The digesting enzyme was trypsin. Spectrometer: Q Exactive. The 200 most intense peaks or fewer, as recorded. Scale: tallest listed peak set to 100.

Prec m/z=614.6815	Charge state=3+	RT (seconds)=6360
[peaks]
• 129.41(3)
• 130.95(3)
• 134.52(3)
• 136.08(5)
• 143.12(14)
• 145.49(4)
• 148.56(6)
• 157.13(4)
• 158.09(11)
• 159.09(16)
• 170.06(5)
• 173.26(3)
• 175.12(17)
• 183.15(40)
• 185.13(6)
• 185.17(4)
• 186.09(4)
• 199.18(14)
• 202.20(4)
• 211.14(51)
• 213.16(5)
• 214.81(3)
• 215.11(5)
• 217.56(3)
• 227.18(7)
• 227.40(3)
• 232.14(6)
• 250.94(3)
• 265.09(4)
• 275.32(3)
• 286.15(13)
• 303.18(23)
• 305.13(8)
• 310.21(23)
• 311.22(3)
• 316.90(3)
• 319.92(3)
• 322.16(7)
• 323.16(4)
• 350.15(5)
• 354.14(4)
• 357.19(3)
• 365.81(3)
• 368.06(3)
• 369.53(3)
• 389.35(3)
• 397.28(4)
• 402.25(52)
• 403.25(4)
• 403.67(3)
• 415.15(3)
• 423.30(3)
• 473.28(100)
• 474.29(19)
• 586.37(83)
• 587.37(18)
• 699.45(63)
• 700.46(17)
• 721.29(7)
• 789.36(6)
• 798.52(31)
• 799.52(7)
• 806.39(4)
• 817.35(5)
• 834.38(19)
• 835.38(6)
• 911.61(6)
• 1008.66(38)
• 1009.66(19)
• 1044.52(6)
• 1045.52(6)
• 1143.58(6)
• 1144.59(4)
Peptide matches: no peptide assigned
Precursor neutral mass: 1841.023 Da